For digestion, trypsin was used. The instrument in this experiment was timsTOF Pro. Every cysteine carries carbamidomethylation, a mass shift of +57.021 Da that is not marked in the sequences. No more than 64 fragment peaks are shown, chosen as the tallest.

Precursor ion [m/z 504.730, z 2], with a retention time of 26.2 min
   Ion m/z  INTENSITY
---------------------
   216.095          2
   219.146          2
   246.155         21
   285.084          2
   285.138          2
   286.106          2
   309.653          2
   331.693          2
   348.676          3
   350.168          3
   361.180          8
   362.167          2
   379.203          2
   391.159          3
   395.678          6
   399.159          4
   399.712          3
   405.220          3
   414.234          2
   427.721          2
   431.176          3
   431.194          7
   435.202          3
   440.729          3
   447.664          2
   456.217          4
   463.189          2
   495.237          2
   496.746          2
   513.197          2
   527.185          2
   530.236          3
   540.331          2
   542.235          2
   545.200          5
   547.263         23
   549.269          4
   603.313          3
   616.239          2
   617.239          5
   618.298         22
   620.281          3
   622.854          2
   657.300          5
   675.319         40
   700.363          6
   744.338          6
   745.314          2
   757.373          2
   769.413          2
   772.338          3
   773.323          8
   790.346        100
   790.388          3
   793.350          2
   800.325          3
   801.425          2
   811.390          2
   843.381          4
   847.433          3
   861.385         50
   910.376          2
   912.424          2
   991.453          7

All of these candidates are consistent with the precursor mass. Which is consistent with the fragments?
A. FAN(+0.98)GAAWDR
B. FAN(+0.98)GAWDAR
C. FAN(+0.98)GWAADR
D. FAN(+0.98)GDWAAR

FAN(+0.98)GAWDAR, listed as B.

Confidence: confident
Fragment annotation:
ion	m/z
y2+	246.155
y5++	309.653
y3+	361.180
b4+	391.159
y7++	395.678
y8++	431.194
y4-NH3+	530.236
y4+	547.263
y5+	618.298
y6-H2O+	657.300
y6+	675.319
y7-H2O+	772.338
y7-NH3+	773.323
y7+	790.346
y8-H2O+	843.381
y8+	861.385